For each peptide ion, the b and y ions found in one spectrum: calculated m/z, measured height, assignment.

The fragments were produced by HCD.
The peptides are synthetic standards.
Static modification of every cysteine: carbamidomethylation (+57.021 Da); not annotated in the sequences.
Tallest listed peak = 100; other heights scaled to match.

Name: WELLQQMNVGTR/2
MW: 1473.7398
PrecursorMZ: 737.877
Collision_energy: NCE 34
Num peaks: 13
175.119 70 y(1)
316.129 100 b(2)
333.188 32 y(3)
429.213 35 b(3)
432.257 8 y(4)
542.297 4 b(4)
546.299 15 y(5)
677.340 41 y(6)
805.398 57 y(7)
933.457 94 y(8)
1046.541 62 y(9)
1159.625 61 y(10)
1288.668 19 y(11)

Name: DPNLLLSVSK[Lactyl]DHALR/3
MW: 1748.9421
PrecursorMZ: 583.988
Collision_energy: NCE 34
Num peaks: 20
175.119 100 y(1)
213.087 46 b(2)
288.203 26 y(2)
306.167 10 y(5)++
327.130 43 b(3)
359.240 18 y(3)
440.214 33 b(4)
449.741 37 y(7)++
496.299 38 y(4)
499.275 26 y(8)++
542.791 63 y(9)++
599.333 82 y(10)++
611.326 41 y(5)
655.875 22 y(11)++
712.417 13 y(12)++
811.442 30 y(6)
898.474 100 y(7)
997.543 20 y(8)
1084.575 83 y(9)
1197.659 28 y(10)

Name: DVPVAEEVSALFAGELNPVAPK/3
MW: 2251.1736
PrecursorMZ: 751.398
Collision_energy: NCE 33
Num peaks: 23
147.113 23 y(1)
215.103 21 b(2)
244.166 84 y(2)
256.166 2 y(5)++
312.155 17 b(3)
315.203 40 y(3)
411.224 4 b(4)
414.271 2 y(4)
482.261 7 b(5)
511.324 60 y(5)
611.304 5 b(6)
625.367 28 y(6)
738.451 28 y(7)
740.346 9 b(7)
839.415 8 b(8)
867.493 15 y(8)
924.515 100 y(9)
995.552 50 y(10)
1110.568 5 b(11)
1142.620 37 y(11)
1255.704 12 y(12)
1326.742 3 y(13)
1413.774 4 y(14)

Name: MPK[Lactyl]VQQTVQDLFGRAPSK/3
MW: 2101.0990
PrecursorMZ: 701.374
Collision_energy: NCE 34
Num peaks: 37
147.113 84 y(1)
229.101 7 b(2)
234.145 10 y(2)
328.675 9 b(5)++
331.198 23 y(3)
381.716 11 y(7)++
392.705 10 b(6)++
402.235 10 y(4)
429.217 100 b(3)
438.259 14 y(8)++
443.229 15 b(7)++
495.772 4 y(9)++
528.285 33 b(4)
558.336 6 y(5)
559.801 13 y(10)++
609.336 11 y(11)++
615.357 58 y(6)
656.344 31 b(5)
659.859 4 y(12)++
723.889 5 y(13)++
762.426 98 y(7)
784.402 25 b(6)
787.918 13 y(14)++
837.452 28 y(15)++
875.510 51 y(8)
885.450 21 b(7)
886.462 10 b(15)++
937.510 24 y(16)++
984.518 9 b(8)
986.037 26 y(17)++
990.537 83 y(9)
1118.595 85 y(10)
1217.664 20 y(11)
1227.604 8 b(10)
1318.711 15 y(12)
1574.828 5 y(14)
1673.897 5 y(15)

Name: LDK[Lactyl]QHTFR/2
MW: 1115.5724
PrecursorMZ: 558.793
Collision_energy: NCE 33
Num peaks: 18
175.119 32 y(1)
229.118 13 b(2)
280.651 4 y(4)++
322.187 28 y(2)
344.680 2 y(5)++
398.203 1 b(6)++
423.235 57 y(3)
429.234 29 b(3)
444.738 54 y(6)++
502.251 59 y(7)++
557.293 4 b(4)
560.294 100 y(4)
688.353 70 y(5)
694.352 7 b(5)
795.400 5 b(6)
888.469 43 y(6)
942.468 1 b(7)
1003.496 46 y(7)

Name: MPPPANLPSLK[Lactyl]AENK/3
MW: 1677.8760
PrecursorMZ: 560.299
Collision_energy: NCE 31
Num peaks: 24
147.113 71 y(1)
261.156 58 y(2)
326.153 16 b(3)
331.179 22 y(5)++
387.721 1 y(6)++
390.198 25 y(3)
423.206 9 b(4)
431.237 12 y(7)++
461.235 66 y(4)
479.764 62 y(8)++
494.243 52 b(5)
536.306 2 y(9)++
608.286 100 b(6)
661.352 53 y(5)
677.372 18 y(12)++
721.370 50 b(7)
725.899 21 y(13)++
774.425 22 y(14)++
774.436 22 y(6)
861.468 49 y(7)
905.455 9 b(9)
958.520 100 y(8)
1018.539 7 b(10)
1071.604 3 y(9)

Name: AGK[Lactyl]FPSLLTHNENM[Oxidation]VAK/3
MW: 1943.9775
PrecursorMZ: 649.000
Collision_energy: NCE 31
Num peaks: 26
129.066 13 b(2)
147.113 23 y(1)
218.150 12 y(2)
317.218 4 y(3)
329.182 100 b(3)
464.254 7 y(4)
476.250 8 b(4)
479.724 4 y(8)++
530.248 10 y(9)++
573.303 1 b(5)
586.790 3 y(10)++
643.332 10 y(11)++
684.351 3 b(12)++
686.848 7 y(12)++
707.339 4 y(6)
735.375 42 y(13)++
773.419 1 b(7)
808.909 19 y(14)++
814.891 1 b(14)++
821.382 9 y(7)
886.503 2 b(8)
937.477 1 y(16)++
958.441 8 y(8)
1059.489 9 y(9)
1172.573 3 y(10)
1372.689 2 y(12)

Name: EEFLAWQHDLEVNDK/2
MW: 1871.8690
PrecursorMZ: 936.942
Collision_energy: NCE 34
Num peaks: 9
147.113 84 y(1)
259.092 100 b(2)
262.140 39 y(2)
376.183 24 y(3)
406.161 67 b(3)
475.251 26 y(4)
832.405 25 y(7)
1283.601 24 y(10)
1354.639 44 y(11)

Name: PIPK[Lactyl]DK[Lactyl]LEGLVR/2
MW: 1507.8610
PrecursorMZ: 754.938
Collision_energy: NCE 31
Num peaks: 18
175.119 10 y(1)
211.144 11 b(2)
274.187 2 y(2)
308.197 2 b(3)
387.271 1 y(3)
444.293 9 y(4)
573.336 7 y(5)
601.343 2 y(9)++
623.340 2 b(5)
649.869 100 y(10)++
686.420 7 y(6)
706.411 4 y(11)++
823.456 2 b(6)
886.536 6 y(7)
1001.563 19 y(8)
1201.679 4 y(9)
1235.688 1 b(10)
1298.731 28 y(10)

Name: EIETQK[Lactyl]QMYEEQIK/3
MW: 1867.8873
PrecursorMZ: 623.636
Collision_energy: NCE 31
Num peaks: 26
147.113 66 y(1)
243.134 48 b(2)
259.153 2 y(4)++
260.197 27 y(2)
372.177 14 b(3)
388.255 13 y(3)
401.203 32 b(6)++
405.206 14 y(6)++
465.232 1 b(7)++
517.298 45 y(4)
534.755 4 y(8)++
601.283 23 b(5)
612.284 3 b(9)++
634.813 5 y(9)++
646.341 67 y(5)
698.842 3 y(10)++
749.366 2 y(11)++
801.399 14 b(6)
805.356 17 b(12)++
809.404 100 y(6)
929.457 10 b(7)
940.444 78 y(7)
1060.498 2 b(8)
1068.503 11 y(8)
1223.561 1 b(9)
1268.619 10 y(9)

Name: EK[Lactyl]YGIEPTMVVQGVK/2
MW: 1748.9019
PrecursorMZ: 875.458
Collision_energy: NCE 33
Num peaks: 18
147.113 10 y(1)
246.181 2 y(2)
303.203 10 y(3)
330.166 46 b(2)
431.261 18 y(4)
479.773 4 y(9)++
493.229 13 b(3)
530.330 27 y(5)
550.251 9 b(4)
629.398 10 y(6)
760.439 7 y(7)
792.377 3 b(6)
861.486 5 y(8)
958.539 100 y(9)
1087.582 52 y(10)
1200.666 11 y(11)
1257.687 37 y(12)
1420.750 39 y(13)

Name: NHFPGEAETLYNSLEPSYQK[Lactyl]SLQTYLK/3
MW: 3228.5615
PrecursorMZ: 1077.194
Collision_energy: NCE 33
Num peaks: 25
147.113 44 y(1)
252.109 63 b(2)
260.197 24 y(2)
399.178 72 b(3)
423.260 28 y(3)
492.215 18 b(9)++
524.308 30 y(4)
652.366 29 y(5)
682.294 19 b(6)
730.826 21 b(13)++
753.331 26 b(7)
764.406 52 y(12)++
787.368 15 b(14)++
852.483 54 y(7)
882.374 26 b(8)
983.422 24 b(9)
1052.599 48 y(8)
1096.506 63 b(10)
1180.657 21 y(9)
1259.569 23 b(11)
1343.721 11 y(10)
1373.612 13 b(12)
1430.753 26 y(11)
1527.805 100 y(12)
1702.771 26 b(15)

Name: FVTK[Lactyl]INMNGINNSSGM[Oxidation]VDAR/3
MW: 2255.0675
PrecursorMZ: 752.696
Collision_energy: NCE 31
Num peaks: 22
175.119 90 y(1)
246.156 100 y(2)
247.144 57 b(2)
348.192 28 b(3)
361.183 74 y(3)
539.273 27 b(9)++
548.308 44 b(4)
607.287 8 y(5)
661.392 43 b(5)
664.308 41 y(6)
751.340 79 y(7)
775.435 25 b(6)
825.401 3 b(15)++
838.372 74 y(8)
898.919 2 b(16)++
906.475 6 b(7)
952.415 26 y(9)
1066.458 68 y(10)
1077.540 19 b(9)
1179.542 7 y(11)
1236.564 11 y(12)
1350.607 4 y(13)

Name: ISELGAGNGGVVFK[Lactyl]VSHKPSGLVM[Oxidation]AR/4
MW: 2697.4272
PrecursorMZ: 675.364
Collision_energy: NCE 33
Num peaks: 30
175.119 34 y(1)
201.123 64 b(2)
330.166 37 b(3)
400.217 6 y(11)+++
423.729 10 y(8)++
487.776 9 y(9)++
556.306 12 y(10)++
581.991 9 y(15)+++
599.822 10 y(11)++
649.356 25 y(12)++
691.042 29 y(19)+++
710.049 11 y(20)+++
733.728 9 y(21)+++
749.397 31 y(7)
749.414 31 y(13)++
752.735 12 y(22)+++
818.433 7 b(24)+++
822.948 75 y(14)++
846.450 88 y(8)
862.455 9 y(25)+++
862.952 8 b(17)++
872.482 100 y(15)++
922.017 27 y(16)++
950.527 22 y(17)++
974.545 14 y(9)
979.038 57 y(18)++
1036.059 10 y(19)++
1064.570 28 y(20)++
1128.599 18 y(22)++
1198.636 14 y(11)